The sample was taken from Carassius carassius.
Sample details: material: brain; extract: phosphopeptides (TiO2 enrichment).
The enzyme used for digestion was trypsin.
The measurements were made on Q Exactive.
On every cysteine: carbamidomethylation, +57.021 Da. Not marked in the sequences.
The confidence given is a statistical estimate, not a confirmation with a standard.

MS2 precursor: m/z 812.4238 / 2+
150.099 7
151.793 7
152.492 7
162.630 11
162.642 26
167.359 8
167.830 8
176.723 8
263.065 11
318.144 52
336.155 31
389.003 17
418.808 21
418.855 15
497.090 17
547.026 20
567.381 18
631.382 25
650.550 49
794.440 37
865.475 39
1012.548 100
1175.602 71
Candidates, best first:
* STFLYFAYGSNLLK [90%]
Mods: none | Chemical formula: C79H114N16O21 | Cleavages seen: 6 of 13 | Protein match: Gamma-glutamylcyclotransferase (ggctb, A0A6P6R0Q0) | Residues: 63-76 | Observed mass: 1622.833 Da | Residues whose order the peaks leave open: S1-F3, G9-K14
Ions assigned:
mz,ion
318.14,b3-18
336.16,b3
631.38,y6
794.44,y7
865.48,y8
1012.55,y9
1175.60,y10